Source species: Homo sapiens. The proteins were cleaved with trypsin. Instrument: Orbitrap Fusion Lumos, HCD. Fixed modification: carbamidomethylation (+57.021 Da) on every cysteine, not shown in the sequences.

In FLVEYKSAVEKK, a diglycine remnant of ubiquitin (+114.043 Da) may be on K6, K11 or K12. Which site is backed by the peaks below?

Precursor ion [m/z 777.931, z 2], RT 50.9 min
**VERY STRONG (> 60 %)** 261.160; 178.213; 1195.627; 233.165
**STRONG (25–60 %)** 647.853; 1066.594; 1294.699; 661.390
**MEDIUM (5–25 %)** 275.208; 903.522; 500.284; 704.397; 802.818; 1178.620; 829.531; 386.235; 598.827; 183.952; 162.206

The modification is on K6: FLVEYK(gg)SAVEKK. The assignment to K6 agrees with y2 at 275.208 and y6 at 661.390, while the assignment to K11 does not. Take y2 at 275.208 and y6 at 661.390: this evidence fits K6 and not K12.

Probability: 99%
Matched peaks: 233.165 (a2), 261.160 (b2), 275.208 (y2), 386.235 (y3-H2O), 500.284 (int K(gg)SAV), 647.853 (y10++), 661.390 (y6), 704.397 (y11++), 903.522 (y7), 1066.594 (y8), 1178.620 (y9-NH3), 1195.627 (y9), 1294.699 (y10)